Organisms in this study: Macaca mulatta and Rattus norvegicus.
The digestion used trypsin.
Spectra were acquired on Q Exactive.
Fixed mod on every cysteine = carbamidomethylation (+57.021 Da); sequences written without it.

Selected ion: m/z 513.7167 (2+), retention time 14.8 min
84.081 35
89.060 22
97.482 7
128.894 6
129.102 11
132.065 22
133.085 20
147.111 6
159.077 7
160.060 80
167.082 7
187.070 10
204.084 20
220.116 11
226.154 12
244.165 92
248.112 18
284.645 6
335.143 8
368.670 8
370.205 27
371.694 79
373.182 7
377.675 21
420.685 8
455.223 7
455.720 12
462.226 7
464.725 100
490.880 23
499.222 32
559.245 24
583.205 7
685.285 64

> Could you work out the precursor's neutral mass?
The expression (m/z − 1.00728) × 2 evaluates to 1025.419 Da.

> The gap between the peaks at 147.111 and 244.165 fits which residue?
Delta = 97.054; match: proline (P) (residue mass 97.053).

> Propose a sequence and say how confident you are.
ADTRDGS[Phospho]PK [secure, 99%]

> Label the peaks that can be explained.
parent-H3PO4^2 464.725; y2 244.165; y7-H3PO4^2 371.694; b7-H3PO4 685.285; imm. K-NH3 84.081; y4-H3PO4 370.205; b5 559.245; y2-H2O 226.154; y1-H2O 129.102; b2 187.070; y7^2 420.685; y5 583.205; a2 159.077; internal DTR 373.182; y1 147.111

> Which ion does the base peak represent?
The peak at m/z 464.725 is the ion parent-H3PO4^2, which here means the whole peptide after loss of phosphoric acid.

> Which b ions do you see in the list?
b2 and b5.

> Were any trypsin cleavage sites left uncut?
1, C-terminal to R4.

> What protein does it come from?
CDC42 effector protein (Rho GTPase binding) 4 (Predicted), isoform CRA_a (Cdc42ep4, A0A8I5Y758, Rattus norvegicus), residues 145 to 153.